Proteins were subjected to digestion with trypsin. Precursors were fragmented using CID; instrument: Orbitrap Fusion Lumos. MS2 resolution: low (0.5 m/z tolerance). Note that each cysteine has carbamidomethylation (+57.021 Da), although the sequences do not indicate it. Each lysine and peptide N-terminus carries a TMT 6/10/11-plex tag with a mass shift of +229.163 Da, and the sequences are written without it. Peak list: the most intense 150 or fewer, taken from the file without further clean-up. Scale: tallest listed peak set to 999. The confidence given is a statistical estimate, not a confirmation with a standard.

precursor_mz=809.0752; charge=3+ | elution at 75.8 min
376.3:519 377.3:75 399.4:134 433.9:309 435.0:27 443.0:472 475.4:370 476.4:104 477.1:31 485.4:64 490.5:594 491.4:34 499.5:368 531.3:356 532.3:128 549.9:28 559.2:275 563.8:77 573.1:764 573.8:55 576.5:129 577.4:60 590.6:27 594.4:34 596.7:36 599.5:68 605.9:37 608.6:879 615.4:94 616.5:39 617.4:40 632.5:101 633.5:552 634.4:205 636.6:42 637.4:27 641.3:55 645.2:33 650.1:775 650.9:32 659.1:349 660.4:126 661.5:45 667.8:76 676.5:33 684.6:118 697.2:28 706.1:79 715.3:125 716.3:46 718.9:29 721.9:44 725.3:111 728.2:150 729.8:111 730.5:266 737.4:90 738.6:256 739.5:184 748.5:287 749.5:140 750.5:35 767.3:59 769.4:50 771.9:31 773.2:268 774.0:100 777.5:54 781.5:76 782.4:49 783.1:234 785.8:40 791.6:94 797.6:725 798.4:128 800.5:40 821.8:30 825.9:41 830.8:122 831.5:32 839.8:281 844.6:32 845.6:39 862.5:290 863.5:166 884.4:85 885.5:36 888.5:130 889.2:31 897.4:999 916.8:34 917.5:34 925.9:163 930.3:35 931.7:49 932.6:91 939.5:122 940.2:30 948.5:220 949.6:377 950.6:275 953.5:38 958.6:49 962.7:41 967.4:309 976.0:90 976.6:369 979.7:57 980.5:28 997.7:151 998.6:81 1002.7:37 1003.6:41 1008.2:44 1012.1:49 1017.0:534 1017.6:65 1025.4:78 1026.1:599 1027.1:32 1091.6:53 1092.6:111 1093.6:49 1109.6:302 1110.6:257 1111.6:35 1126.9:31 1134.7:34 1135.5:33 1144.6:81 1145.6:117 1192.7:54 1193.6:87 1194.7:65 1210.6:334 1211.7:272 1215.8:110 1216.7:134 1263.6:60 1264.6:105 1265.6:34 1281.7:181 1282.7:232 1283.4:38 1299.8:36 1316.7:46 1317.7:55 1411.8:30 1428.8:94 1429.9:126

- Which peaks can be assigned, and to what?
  [(376.3, "y1 +K"), (475.4, "y2 +V"), (576.5, "y3 +T"), (633.5, "y4 +G"), (748.5, "y5 +D"), (862.5, "y6 +N"), (949.6, "y7 +S"), (1109.6, "y8 +C"), (1210.6, "y9 +T"), (605.9, "y9++"), (1281.7, "y10 +A"), (641.3, "y10++"), (1428.8, "y11 +F"), (948.5, "y15++"), (531.3, "b3 +VSD"), (399.4, "b5++ +EH"), (884.4, "b6 +S"), (443.0, "b6++"), (997.7, "b7 +L"), (499.5, "b7++"), (1144.6, "b8 +F"), (573.1, "b8++"), (1215.8, "b9 +A"), (608.6, "b9++"), (1316.7, "b10 +T"), (659.1, "b10++"), (839.8, "b13++ +CSN"), (897.4, "b14++ +D"), (976.0, "b16++ +GT"), (1091.6, "y8-H2O"), (1092.6, "y8-NH3"), (1193.6, "y9-NH3"), (1264.6, "y10-NH3"), (729.8, "b11-H2O++"), (377.3, "y1 13C"), (476.4, "y2 13C"), (532.3, "b3 13C"), (577.4, "y3 13C"), (634.4, "y4 13C"), (749.5, "y5 13C"), (863.5, "y6 13C"), (885.5, "b6 13C"), (950.6, "y7 13C"), (998.6, "b7 13C"), (1093.6, "y8-NH3 13C"), (1110.6, "y8 13C"), (1194.7, "y9-NH3 13C"), (1211.7, "y9 13C"), (1265.6, "y10-NH3 13C")]

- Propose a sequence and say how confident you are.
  {"VSDEHSLFATCSNDGTVK": 0.99}

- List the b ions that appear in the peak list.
  b3, b5, b6, b7, b8, b9, b10, b13, b14 and b16.

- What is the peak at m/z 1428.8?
  m/z 1428.8 is assigned as y11, that is, the last 11 residues (FATCSNDGTVK), charge 1+.